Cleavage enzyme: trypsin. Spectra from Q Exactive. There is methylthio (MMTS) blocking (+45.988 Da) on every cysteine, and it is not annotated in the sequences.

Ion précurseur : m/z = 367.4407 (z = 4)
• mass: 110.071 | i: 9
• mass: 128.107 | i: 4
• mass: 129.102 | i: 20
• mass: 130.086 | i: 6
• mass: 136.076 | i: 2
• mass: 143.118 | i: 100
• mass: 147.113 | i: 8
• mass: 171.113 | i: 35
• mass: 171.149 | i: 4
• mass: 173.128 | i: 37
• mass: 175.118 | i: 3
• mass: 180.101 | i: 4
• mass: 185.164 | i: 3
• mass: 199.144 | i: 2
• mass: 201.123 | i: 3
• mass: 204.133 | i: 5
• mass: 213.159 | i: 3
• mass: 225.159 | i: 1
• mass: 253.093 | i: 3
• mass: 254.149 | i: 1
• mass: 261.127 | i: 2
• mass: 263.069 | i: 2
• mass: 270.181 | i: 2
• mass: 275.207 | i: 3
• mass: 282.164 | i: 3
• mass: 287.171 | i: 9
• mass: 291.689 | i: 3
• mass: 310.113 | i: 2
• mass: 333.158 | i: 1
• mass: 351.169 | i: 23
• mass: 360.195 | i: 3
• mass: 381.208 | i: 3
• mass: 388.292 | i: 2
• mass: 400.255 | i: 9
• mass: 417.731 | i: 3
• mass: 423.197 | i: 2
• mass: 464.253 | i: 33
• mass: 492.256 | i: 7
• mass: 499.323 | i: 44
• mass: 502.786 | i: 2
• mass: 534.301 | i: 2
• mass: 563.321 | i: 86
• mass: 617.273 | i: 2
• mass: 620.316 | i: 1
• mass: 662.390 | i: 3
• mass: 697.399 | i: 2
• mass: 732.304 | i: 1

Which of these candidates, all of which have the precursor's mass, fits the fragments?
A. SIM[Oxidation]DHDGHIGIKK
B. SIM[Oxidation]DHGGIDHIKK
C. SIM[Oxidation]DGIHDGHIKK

C = SIM[Oxidation]DGIHDGHIKK. Per candidate, the matched b and y ions number 5 for A, 5 for B and 8 for C.

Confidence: 99%
Marked peaks:
a_2 173.128
y_1-H2O 129.102
imm. H 110.071
y_1 147.113
y_1-NH3 130.086
y_7++ 417.731
y_2 275.207
y_5++ 291.689
b_2 201.123
y_6 697.399
y_3 388.292
y_9++ 502.786
Apparently also in the isolation window: AVVLM[Oxidation]GK [z=2] - b_2 171.113, y_2 204.133, b_3 270.181, y_3 351.169, y_4 464.253, y_5 563.321, y_6 662.390